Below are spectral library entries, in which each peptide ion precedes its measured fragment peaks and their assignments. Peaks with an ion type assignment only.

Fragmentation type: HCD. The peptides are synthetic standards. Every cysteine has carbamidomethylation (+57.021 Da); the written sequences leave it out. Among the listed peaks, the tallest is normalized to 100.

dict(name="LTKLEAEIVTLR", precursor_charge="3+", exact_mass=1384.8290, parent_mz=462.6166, ions={
    158.093: (2, "y1-NH3"),
    173.092: (1, "int(EA-CO)"),
    173.128: (3, "int(VT-CO)"),
    175.119: (20, "y1"),
    185.165: (6, "int(IV-CO)"),
    187.144: (9, "a2"),
    197.129: (3, "b2-H2O"),
    201.087: (3, "int(EA)"),
    201.123: (2, "int(VT)"),
    212.139: (3, "int(TK-H2O)"),
    213.160: (2, "int(IV)"),
    215.139: (9, "b2"),
    230.150: (7, "int(TK)"),
    235.659: (1, "y4-H2O++"),
    243.135: (3, "int(LE)"),
    244.663: (4, "y4++"),
    271.176: (6, "y2-NH3"),
    288.203: (11, "y2"),
    314.171: (4, "int(LEA)"),
    325.224: (3, "b3-H2O"),
    328.703: (1, "b6++"),
    330.129: (2, "int(EAE)"),
    343.234: (5, "b3"),
    372.225: (5, "y3-NH3"),
    384.219: (2, "b7-H2O++"),
    389.251: (78, "y3"),
    393.222: (2, "b7++"),
    438.308: (3, "b4-H2O"),
    442.265: (4, "int(KLEA)"),
    443.212: (4, "int(LEAE)"),
    456.318: (4, "b4"),
    470.313: (4, "y4-H2O"),
    471.296: (4, "y4-NH3"),
    472.277: (3, "int(TKLE)"),
    488.319: (100, "y4"),
    567.351: (3, "b5-H2O"),
    577.352: (1, "y10-H2O++"),
    585.361: (6, "b5"),
    586.358: (7, "y10++"),
    601.404: (35, "y5"),
    627.874: (1, "y11-H2O++"),
    628.399: (2, "a6"),
    636.880: (4, "y11++"),
    638.394: (3, "b6-H2O"),
    656.400: (9, "b6"),
    712.438: (3, "y6-H2O"),
    730.446: (7, "y6"),
    757.444: (3, "a7"),
    767.430: (9, "b7-H2O"),
    783.469: (2, "y7-H2O"),
    785.441: (23, "b7"),
    801.484: (6, "y7"),
    880.516: (2, "b8-H2O"),
    898.524: (5, "b8"),
    912.516: (2, "y8-H2O"),
    930.525: (7, "y8"),
    1025.598: (2, "y9-H2O"),
    1043.611: (8, "y9")
})
Conf.: 99%

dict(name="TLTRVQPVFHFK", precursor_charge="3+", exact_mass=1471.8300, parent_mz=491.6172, ions={
    110.071: (6, "immonium H"),
    120.081: (9, "immonium F"),
    129.102: (98, "y1-H2O"),
    130.086: (3, "y1-NH3"),
    147.113: (6, "y1"),
    187.144: (54, "a2"),
    215.139: (12, "b2"),
    294.180: (5, "y2"),
    341.206: (4, "b6-H2O++"),
    350.212: (6, "b6++"),
    387.718: (7, "y6++"),
    431.238: (4, "y3"),
    481.254: (2, "int(PVFH)"),
    578.308: (10, "y4"),
    620.845: (3, "y10-H2O++"),
    621.344: (8, "y10-NH3++"),
    628.323: (3, "int(PVFHF)"),
    629.856: (100, "y10++"),
    677.383: (3, "y5"),
    686.397: (17, "y11++"),
    699.414: (9, "b6"),
    774.429: (19, "y6")
})
Conf.: 99%

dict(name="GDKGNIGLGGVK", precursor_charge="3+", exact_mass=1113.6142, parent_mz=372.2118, ions={
    115.050: (3, "int(GG)"),
    129.102: (100, "y1-H2O"),
    130.086: (41, "y1-NH3"),
    143.118: (26, "int(IG-CO)"),
    147.113: (63, "y1"),
    157.097: (3, "int(GV)"),
    171.113: (15, "int(IG)"),
    172.072: (5, "int(GN)"),
    173.056: (5, "b2"),
    186.124: (9, "int(KG)"),
    214.118: (6, "int(GGV)"),
    228.134: (22, "int(NI)"),
    228.170: (3, "y2-H2O"),
    244.128: (4, "int(DK)"),
    246.181: (17, "y2"),
    283.140: (18, "b3-H2O"),
    285.156: (16, "int(GNI)"),
    300.166: (8, "int(KGN)"),
    301.149: (6, "b3"),
    303.203: (18, "y3"),
    313.149: (3, "b7-NH3++"),
    340.162: (20, "b4-H2O"),
    358.172: (17, "b4"),
    360.224: (84, "y4"),
    415.192: (6, "int(DKGN)"),
    444.219: (3, "a5"),
    455.189: (18, "b5-NH3"),
    472.215: (50, "b5"),
    473.307: (22, "y5"),
    530.329: (34, "y6"),
    625.296: (5, "b7-NH3"),
    642.322: (3, "b7")
})
Conf.: 99%

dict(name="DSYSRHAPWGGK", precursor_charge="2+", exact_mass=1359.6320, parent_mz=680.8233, ions={
    110.071: (16, "immonium H"),
    112.087: (5, "immonium R-NH3"),
    129.102: (54, "y1-H2O"),
    130.086: (24, "y1-NH3"),
    136.076: (38, "immonium Y"),
    141.102: (6, "int(AP-CO)"),
    147.113: (31, "y1"),
    159.091: (10, "immonium W"),
    169.097: (5, "int(AP)"),
    175.071: (10, "a2"),
    186.124: (11, "y2-H2O"),
    187.108: (4, "y2-NH3"),
    203.066: (5, "b2"),
    204.134: (38, "y2"),
    209.102: (5, "int(HA)"),
    256.144: (34, "int(PW-CO)"),
    261.156: (100, "y3"),
    284.139: (28, "int(PW)"),
    341.160: (17, "int(PWG)"),
    348.119: (6, "b3-H2O"),
    366.129: (4, "b3"),
    373.665: (24, "b6++"),
    398.180: (9, "int(PWGG)"),
    409.183: (33, "b7++"),
    430.209: (4, "y4-NH3"),
    447.235: (42, "y4"),
    453.164: (5, "b4"),
    457.709: (15, "b8++"),
    494.238: (5, "int(SYSR)"),
    498.262: (4, "y9++"),
    544.288: (85, "y5"),
    581.267: (7, "a5"),
    607.772: (9, "b11++"),
    609.262: (53, "b5"),
    614.801: (5, "y11-NH3++"),
    615.321: (18, "y6"),
    623.310: (20, "y11++"),
    671.820: (7, "p-H2O++"),
    672.315: (12, "p-NH3++"),
    718.328: (18, "a6"),
    728.307: (5, "b6-H2O"),
    729.298: (13, "b6-NH3"),
    746.321: (42, "b6"),
    752.383: (7, "y7"),
    789.363: (66, "a7"),
    800.334: (17, "b7-NH3"),
    817.359: (92, "b7"),
    908.485: (4, "y8"),
    914.411: (5, "b8"),
    978.496: (4, "y9-NH3"),
    995.515: (13, "y9"),
    1072.496: (35, "a9"),
    1100.492: (16, "b9"),
    1129.523: (9, "a10"),
    1157.506: (7, "b10"),
    1186.539: (7, "a11"),
    1214.524: (8, "b11")
})
Conf.: 99%